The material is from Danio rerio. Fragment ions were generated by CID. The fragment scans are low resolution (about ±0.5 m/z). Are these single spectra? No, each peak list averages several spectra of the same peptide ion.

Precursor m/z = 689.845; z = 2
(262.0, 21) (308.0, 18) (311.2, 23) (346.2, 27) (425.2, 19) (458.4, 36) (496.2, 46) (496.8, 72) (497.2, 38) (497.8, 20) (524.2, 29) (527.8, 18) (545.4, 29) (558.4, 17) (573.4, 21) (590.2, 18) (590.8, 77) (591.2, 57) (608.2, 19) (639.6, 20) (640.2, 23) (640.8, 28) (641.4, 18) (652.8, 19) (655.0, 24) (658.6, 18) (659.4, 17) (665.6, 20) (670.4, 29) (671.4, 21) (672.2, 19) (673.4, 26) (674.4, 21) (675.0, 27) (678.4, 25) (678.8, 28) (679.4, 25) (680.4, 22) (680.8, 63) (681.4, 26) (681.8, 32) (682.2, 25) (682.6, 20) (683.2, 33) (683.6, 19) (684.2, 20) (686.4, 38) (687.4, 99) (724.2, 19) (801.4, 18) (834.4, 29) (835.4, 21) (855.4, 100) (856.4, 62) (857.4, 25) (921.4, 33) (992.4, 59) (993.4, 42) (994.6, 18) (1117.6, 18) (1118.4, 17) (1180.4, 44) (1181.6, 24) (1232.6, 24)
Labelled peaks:
y2 +DK: 262.0
y4 +PV: 458.4
y5 +S: 545.4
y7 +YF: 855.4
y8 +H: 992.4
y8^2: 496.8
y10 +GM: 1180.4
y10^2: 590.8
b5: 524.2
b6 +Y: 687.4
b7 +F: 834.4
b8 +S: 921.4
b10 +PV: 1117.6
b11 +D: 1232.6
precursor-H2O^2: 680.8
y7 M+1: 856.4
y8 M+1: 993.4
y10 M+1: 1181.6
Match: VVGMHYFSPVDK 0.99
Formula: C64H95N15O17S
Share of listed intensity explained: 44%
Backbone bonds with an ion: 8 of 11